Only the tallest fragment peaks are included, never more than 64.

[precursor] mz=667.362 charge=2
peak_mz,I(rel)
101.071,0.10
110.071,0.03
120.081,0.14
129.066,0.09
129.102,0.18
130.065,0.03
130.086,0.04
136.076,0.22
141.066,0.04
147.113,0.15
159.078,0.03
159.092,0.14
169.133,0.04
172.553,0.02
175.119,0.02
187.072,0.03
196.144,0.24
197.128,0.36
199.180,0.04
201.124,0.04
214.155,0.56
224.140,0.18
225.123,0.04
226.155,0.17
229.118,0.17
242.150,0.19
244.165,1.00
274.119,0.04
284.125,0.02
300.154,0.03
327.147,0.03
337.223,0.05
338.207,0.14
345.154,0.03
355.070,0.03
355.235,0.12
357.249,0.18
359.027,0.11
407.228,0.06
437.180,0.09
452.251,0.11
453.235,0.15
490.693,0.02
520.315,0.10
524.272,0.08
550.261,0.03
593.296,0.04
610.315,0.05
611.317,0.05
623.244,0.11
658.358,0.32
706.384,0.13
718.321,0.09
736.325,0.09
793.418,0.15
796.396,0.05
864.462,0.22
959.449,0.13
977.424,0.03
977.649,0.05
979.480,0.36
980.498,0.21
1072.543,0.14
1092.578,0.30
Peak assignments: y1 +K at 147.11, y2 +P at 244.17, y3 +L at 357.25, y4 +Y at 520.32, y5 +W at 706.38, y6 +S at 793.42, y7 +A at 864.46, y8 +D at 979.48, y9 +L at 1092.58, b2 +QL at 242.15, b3 +L at 355.24, y1-H2O at 129.10, y1-NH3 at 130.09, y2-H2O at 226.16, b2-H2O at 224.14, b2-NH3 at 225.12, b3-H2O at 337.22, b3-NH3 at 338.21, b4-H2O at 452.25, b4-NH3 at 453.24, b5-NH3 at 524.27, b6-H2O at 610.32, b7-H2O at 796.40, b8-H2O at 959.45, b9-H2O at 1072.54, a1 at 101.07, a2 at 214.16, p-H2O 2+ at 658.36, AS-H2O internal at 141.07, AS internal at 159.08, DA internal at 187.07, LD-CO internal at 201.12, LD internal at 229.12, SW internal at 274.12, LDA internal at 300.15, ASW-H2O internal at 327.15, ASW internal at 345.15, SWY internal at 437.18, Imm-Y at 136.08, Imm-W at 159.09
ID: QLLDASWYLPK
Posterior probability: 0.99
Other possibilities: none
Chemical formula: C64H96N14O17
Protein match: 3-mercaptopyruvate sulfurtransferase (MPST, P25325)
Residues: 30-40
Taxon: Homo sapiens
Observed mass: 1332.709 Da
Residues the ladder does not order: Q1-L2

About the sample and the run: The sample analysed here came from Homo sapiens. Sample details: method: Q Exactive, LC-MS/MS. The fragmentation method was HCD.